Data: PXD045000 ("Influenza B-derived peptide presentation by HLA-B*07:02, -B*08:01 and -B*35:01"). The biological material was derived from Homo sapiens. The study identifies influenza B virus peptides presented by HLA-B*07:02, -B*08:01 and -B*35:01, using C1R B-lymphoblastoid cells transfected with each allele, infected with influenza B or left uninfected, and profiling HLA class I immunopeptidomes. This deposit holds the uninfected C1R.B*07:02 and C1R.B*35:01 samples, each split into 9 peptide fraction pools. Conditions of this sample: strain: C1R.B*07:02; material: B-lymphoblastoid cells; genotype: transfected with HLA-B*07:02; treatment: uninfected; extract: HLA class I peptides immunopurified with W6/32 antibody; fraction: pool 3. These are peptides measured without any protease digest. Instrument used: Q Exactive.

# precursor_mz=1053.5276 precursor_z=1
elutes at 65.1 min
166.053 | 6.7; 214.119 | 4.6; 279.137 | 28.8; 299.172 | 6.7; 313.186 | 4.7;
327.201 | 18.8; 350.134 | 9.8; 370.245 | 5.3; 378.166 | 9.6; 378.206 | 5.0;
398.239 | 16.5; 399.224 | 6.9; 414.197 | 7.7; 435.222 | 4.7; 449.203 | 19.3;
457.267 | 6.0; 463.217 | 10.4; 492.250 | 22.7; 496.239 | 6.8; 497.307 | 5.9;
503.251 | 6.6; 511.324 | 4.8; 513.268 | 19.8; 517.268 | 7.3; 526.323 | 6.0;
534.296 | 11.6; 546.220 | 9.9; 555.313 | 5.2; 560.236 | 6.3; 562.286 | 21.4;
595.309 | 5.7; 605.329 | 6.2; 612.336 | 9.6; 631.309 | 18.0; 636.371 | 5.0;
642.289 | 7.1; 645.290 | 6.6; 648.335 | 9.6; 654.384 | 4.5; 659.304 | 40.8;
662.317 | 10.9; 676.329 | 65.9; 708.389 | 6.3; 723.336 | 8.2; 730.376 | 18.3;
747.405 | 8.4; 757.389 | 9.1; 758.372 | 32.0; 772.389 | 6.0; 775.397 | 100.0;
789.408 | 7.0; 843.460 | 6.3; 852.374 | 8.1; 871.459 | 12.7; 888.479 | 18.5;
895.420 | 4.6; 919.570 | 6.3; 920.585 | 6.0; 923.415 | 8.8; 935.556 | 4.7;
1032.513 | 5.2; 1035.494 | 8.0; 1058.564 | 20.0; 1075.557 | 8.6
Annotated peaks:
y1 +M[Oxidation]	166.053
y2 +L	279.137
y3 +V	378.206
y4 +N	492.250
y5 +L	605.329
b3 +VYD	378.166
b4 +A	449.203
b5 +L	562.286
b6 +N	676.329
b7 +V	775.397
b8 +L	888.479
b6-NH3	659.304
b7-H2O	757.389
b7-NH3	758.372
b8-NH3	871.459
a6	648.335
a7	747.405
NV internal	214.119
ALN internal	299.172
LNV internal	327.201
YDA internal	350.134
ALNV internal	398.239
DALN internal	414.197
YDAL internal	463.217
Potential peptides:
- VYDALNVLM[Oxidation] [0.99]
Formula: C47H76N10O15S
Matched intensity: 61%
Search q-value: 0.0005
Measured neutral mass: 1052.520 Da